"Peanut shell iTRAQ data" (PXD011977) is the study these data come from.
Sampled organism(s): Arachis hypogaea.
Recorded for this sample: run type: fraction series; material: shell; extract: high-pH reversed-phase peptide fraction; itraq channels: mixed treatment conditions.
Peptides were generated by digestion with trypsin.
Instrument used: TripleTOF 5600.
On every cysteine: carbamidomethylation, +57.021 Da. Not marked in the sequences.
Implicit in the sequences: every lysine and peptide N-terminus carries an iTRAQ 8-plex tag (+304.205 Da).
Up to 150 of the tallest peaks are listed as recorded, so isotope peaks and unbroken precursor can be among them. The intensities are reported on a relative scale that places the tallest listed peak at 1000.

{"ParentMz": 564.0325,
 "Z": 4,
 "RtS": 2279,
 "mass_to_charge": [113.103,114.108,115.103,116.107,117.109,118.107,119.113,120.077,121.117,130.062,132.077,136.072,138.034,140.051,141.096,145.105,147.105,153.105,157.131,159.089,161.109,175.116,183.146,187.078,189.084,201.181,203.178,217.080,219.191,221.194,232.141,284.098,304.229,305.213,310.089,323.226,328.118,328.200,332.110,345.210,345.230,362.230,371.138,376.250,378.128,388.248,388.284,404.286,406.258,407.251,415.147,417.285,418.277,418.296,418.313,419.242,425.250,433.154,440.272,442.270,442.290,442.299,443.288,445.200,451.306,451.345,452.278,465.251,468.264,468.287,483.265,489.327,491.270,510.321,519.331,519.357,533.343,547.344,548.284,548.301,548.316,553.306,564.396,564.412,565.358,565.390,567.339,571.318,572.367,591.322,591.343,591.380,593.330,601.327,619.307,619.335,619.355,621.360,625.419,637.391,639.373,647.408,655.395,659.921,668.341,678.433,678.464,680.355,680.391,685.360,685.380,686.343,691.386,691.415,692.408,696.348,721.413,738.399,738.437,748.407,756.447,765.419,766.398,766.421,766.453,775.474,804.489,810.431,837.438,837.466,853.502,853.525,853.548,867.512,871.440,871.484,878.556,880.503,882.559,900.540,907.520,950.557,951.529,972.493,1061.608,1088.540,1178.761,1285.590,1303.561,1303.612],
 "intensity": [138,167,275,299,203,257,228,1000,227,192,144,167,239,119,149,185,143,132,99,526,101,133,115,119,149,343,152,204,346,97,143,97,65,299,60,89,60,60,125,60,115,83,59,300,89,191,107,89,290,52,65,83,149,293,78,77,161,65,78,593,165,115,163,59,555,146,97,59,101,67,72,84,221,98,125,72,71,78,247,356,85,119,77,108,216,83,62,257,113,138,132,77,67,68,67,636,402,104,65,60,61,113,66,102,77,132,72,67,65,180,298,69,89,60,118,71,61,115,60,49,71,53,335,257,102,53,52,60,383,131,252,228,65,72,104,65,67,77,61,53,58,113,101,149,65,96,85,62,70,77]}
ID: ADGAFAISEDTWNEPLGR, 99%
Modified residues: only the fixed ones | Formula: C92[13C]7H149N26[15N]O33 | Precursor mass error: -0.3 ppm | Intensity explained: 34% | Residues whose order the peaks leave open: S8-D10
Annotation: 175.116 y1, 232.141 y2, 345.230 y3, 442.270 y4, 571.318 y5, 685.360 y6, 871.440 y7, 972.493 y8, 1303.612 y11, 376.250 b1, 491.270 b2, 548.301 b3, 619.335 b4, 766.398 b5, 837.438 b6, 328.200 y3-NH3, 425.250 y4-NH3, 553.306 y5-H2O, 668.341 y6-NH3, 1285.590 y11-H2O, 601.327 b4-H2O, 591.343 a4, 332.110 internal SED, 433.154 internal SEDT, 159.089 W immonium, 305.213 intact tag, 113.103 reporter, 114.108 reporter, 115.103 reporter, 116.107 reporter, 117.109 reporter, 118.107 reporter, 119.113 reporter, 121.117 reporter